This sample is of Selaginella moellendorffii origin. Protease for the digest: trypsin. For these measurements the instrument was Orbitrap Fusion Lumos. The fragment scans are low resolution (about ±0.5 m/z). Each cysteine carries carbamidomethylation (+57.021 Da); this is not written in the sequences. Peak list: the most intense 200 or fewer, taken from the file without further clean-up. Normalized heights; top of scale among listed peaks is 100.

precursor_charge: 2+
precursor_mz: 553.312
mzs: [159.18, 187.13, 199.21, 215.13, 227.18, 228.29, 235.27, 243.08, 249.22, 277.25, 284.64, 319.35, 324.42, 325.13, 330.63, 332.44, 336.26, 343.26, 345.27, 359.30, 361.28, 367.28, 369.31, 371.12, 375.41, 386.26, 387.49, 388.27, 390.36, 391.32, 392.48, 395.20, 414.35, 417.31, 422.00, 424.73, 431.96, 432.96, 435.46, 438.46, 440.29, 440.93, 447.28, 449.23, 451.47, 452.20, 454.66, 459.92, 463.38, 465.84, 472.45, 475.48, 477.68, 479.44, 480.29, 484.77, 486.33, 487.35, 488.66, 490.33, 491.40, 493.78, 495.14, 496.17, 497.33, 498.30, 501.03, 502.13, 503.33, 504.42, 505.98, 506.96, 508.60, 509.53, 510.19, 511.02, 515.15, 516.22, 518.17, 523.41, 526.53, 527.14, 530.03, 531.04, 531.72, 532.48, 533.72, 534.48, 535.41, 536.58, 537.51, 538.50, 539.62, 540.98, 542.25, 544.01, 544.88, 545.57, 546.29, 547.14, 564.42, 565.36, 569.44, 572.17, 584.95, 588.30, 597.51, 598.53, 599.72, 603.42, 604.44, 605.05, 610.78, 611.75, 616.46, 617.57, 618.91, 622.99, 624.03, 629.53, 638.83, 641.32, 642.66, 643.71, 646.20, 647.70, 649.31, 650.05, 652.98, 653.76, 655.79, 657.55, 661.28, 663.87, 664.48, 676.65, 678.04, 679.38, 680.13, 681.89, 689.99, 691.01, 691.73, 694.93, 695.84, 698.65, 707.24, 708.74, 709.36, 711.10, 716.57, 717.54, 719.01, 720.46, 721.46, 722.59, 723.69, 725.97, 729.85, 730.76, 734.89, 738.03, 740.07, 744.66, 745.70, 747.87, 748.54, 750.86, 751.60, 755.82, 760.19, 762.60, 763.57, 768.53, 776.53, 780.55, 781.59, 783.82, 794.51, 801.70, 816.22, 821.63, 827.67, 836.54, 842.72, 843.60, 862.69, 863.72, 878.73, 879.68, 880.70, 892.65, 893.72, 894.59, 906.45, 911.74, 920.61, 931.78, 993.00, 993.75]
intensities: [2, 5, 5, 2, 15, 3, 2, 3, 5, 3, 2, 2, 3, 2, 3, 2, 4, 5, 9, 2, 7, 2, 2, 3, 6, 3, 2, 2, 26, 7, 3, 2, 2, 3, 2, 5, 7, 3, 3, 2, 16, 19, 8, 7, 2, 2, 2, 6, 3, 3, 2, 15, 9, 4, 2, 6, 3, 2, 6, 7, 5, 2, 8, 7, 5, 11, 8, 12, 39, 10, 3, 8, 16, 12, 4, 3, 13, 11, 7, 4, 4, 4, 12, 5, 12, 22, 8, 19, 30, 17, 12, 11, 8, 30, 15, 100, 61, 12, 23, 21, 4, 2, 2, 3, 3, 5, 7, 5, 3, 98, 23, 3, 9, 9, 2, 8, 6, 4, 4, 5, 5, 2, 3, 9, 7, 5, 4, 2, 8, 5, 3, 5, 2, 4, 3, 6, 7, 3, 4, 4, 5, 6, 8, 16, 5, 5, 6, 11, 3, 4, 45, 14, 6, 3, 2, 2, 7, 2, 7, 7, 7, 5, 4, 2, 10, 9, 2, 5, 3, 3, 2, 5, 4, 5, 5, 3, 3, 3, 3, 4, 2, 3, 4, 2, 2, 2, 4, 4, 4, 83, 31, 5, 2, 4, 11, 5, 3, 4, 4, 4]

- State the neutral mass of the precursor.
  Mass (neutral) 1104.609 Da, computed as (m/z − 1.00728) × 2.

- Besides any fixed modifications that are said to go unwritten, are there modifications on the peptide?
  No modifications to list.

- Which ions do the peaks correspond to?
  361.28 is y2, 546.29 is y4, 603.42 is y5, 716.57 is y6, 879.68 is y7, 440.29 is y7++, 227.18 is b2, 390.36 is b3, 503.33 is b4, 745.70 is b7, 544.01 is precursor-H2O++, 159.18 is Imm-W, 391.32 is b3 13C, 504.42 is b4 13C, 604.44 is y5 13C, 717.54 is y6 13C, 880.70 is y7 13C

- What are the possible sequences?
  {"LLYIGGQWR": 0.99}

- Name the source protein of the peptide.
  Aldehyde dehydrogenase domain-containing protein (SELMODRAFT_272160, D8T5B3), residues 9 to 17 (not unique: other genes encoding it, 1).

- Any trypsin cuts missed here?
  Zero.

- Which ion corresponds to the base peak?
  The peak at m/z 544.01 comes from precursor-H2O++, that is, the whole peptide after loss of water.

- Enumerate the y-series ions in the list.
  y2, y4, y5, y6 and y7.